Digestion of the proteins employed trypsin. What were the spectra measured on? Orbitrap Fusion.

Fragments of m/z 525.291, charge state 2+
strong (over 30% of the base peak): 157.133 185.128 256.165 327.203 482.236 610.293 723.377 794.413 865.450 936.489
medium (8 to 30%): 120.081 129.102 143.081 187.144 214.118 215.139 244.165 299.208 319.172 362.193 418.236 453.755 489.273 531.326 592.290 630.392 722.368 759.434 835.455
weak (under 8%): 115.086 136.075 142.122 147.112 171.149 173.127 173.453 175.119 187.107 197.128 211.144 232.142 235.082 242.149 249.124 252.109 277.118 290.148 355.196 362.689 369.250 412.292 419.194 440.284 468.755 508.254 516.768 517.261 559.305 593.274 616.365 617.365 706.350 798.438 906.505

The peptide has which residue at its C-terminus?
Glycine (G).

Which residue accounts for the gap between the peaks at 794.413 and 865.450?
A gap of 71.037 fits alanine (A), residue mass 71.037.

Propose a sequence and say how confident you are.
IAAAIQYSRG (99%)

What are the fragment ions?
internal AA-CO 115.09, Y immonium 136.08, internal AA 143.08, a2 157.13, b2 185.13, internal AAA 214.12, y2 232.14, internal IQ 242.15, b3 256.17, a4 299.21, y3 319.17, b4 327.20, y6++ 362.19, a5 412.29, b5 440.28, y4 482.24, y5 610.29, y6-NH3 706.35, y6 723.38, y7 794.41, y8 865.45, y9 936.49

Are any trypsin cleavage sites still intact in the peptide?
The number of missed sites is 1: after R9.

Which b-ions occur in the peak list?
b2, b3, b4 and b5.

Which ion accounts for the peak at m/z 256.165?
At m/z 256.165: b3, corresponding to the first 3 residues (IAA), charge 1+.

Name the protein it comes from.
DJ-1 family glyoxalase III (WMQ36_28035, A0ABV1DEM4, Enterocloster hominis), residues 175 to 184.